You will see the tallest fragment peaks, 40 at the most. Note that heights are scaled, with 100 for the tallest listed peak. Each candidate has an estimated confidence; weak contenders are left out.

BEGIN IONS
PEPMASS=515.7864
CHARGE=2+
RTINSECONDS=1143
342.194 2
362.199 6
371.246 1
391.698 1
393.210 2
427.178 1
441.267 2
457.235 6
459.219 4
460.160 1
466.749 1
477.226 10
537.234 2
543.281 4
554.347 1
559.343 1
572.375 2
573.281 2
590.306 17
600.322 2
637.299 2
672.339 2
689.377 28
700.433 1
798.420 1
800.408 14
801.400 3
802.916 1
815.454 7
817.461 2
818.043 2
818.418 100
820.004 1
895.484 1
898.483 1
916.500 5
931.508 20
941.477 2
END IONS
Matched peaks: 818.418 y7, 689.377 y6, 931.508 y8, 590.306 y5, 800.408 y7-18, 477.226 y4, 362.199 y3, 459.219 y4-18, 801.400 y7-17, 441.267 b4, 573.281 y5-17, 342.194 b3, 554.347 b5
Suggested sequence: VIEVLDSQK (99%)
Mods: none; Elemental formula: C45H79N11O16; Mass error: -12.0 ppm; Intensity explained: 79%; Bond coverage: 6 of 8; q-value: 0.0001; Order not shown by the fragments: S7-K9
Probable second peptide in the scan: ITDQIAQLK/2 at m/z 515.29, with 572.375 y5, 700.433 y6, 815.454 y7, 916.500 y8

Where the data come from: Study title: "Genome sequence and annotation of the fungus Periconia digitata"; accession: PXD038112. organism=Periconia digitata. Sample conditions: strain: Y3 (CNCM I-4278); material: mycelium. Protease used: trypsin. The instrument in this experiment was timsTOF Pro.